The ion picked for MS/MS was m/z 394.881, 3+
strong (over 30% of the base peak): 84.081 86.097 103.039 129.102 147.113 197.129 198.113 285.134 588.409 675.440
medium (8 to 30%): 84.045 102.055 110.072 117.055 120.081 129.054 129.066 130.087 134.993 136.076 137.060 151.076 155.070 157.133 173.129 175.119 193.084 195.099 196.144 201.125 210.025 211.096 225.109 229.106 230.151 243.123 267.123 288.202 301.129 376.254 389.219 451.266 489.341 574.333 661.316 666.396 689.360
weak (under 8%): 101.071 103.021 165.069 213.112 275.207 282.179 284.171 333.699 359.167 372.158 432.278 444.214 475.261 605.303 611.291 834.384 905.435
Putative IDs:
#1 QIM(+15.99)QPHTAIK [fairly high]
Mods: oxidation on M3
Calculated monoisotopic mass: 1181.6227 Da
Share of listed intensity explained: 30%
Bond coverage: 3 of 9
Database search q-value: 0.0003
Source protein: Ribosome biogenesis protein SSF1 (SSF1, P38789)
Taxon: Saccharomyces cerevisiae
Precursor neutral mass: 1181.621 Da
Residues the ladder does not order: Q1-Q4, P5-H6, T7-I9
Fragment matches:
mz,ion
84.05,Q-17 immonium
84.08,K-17 immonium
86.10,L/I immonium
101.07,a1
110.07,H immonium
129.10,y1-18
130.09,y1-17
147.11,y1
333.70,y6^2
372.16,b3-17
389.22,y7-17^2
432.28,y4
666.40,y6
834.38,b7-18
905.44,b8-18

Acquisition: Species in the dataset: Chlamydomonas reinhardtii and Saccharomyces cerevisiae. Experimental condition: material: cell lysate; medium: full medium with 2% glucose; extract: GFP-Trap co-immunoprecipitation, on-bead tryptic digest. The digest was prepared with trypsin. Spectra from Q Exactive HF. Charge deconvolution was applied to those fragments whose charge was readable.